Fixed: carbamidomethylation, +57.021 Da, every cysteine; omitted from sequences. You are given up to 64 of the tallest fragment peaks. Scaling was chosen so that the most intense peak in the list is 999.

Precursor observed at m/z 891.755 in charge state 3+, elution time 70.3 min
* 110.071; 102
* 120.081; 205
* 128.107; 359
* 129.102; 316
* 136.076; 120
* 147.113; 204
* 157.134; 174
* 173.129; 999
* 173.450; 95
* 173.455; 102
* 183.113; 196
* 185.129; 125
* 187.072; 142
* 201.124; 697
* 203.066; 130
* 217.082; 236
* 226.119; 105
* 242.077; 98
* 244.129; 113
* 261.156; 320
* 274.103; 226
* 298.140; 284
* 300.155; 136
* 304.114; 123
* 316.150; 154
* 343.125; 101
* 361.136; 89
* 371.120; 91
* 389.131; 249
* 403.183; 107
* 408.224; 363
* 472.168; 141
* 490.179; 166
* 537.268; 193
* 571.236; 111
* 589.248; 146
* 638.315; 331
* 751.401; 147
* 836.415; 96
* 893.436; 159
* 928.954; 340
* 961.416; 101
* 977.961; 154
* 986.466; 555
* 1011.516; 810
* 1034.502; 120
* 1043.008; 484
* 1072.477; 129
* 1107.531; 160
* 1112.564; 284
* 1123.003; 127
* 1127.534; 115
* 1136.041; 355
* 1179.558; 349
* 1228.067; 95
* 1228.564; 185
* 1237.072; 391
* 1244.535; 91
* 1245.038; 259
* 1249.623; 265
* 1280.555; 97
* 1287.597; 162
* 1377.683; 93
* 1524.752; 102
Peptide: VTDSGEIDANFFQHTPYLTEFNK
Estimated confidence: confident, 99%
PTMs: none
Monoisotopic mass: 2672.2395 Da
Explained intensity: 83%
Species: Sulfurospirillum multivorans
Measured neutral mass: 2672.243 Da
Stretches of unproven order: P16-Y17
Interpreted peaks:
a2 173.129
y8 1011.516
b2 201.124
y16²⁺ 986.466
y17²⁺ 1043.008
y21²⁺ 1237.072
y3 408.224
y19²⁺ 1136.041
y20²⁺ 1179.558
y15²⁺ 928.954
y5 638.315
y2 261.156
y1-H2O 129.102
b3-H2O 298.140
y9 1112.564
y10 1249.623
DSGE internal 389.131
TD internal 217.082
SGE internal 274.103
immonium F 120.081
y1 147.113
b2-H2O 183.113
y4 537.268
y21-NH3²⁺ 1228.564
y22²⁺ 1287.597
y18²⁺ 1107.531
y14²⁺ 893.436
y16-NH3²⁺ 977.961
b3 316.150
y6 751.401
b6 589.248
GE internal 187.072
GEI internal 300.155
DS internal 203.066
TDS internal 304.114
immonium Y 136.076
y17-NH3²⁺ 1034.502
y19-NH3²⁺ 1127.534
y2-NH3 244.129
b6-H2O 571.236
b4 403.183
immonium H 110.071
y12 1524.752
y13²⁺ 836.415
y21-H2O²⁺ 1228.067
y11 1377.683
TDSG internal 361.136

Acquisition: Species in the dataset: Sulfurospirillum multivorans and Sulfurospirillum cavolei NBRC 109482. Sample conditions: material: cells; extract: crude extract, short SDS gel cleanup. The enzyme used for digestion was trypsin. Fragmentation by HCD; spectra measured on Orbitrap Fusion.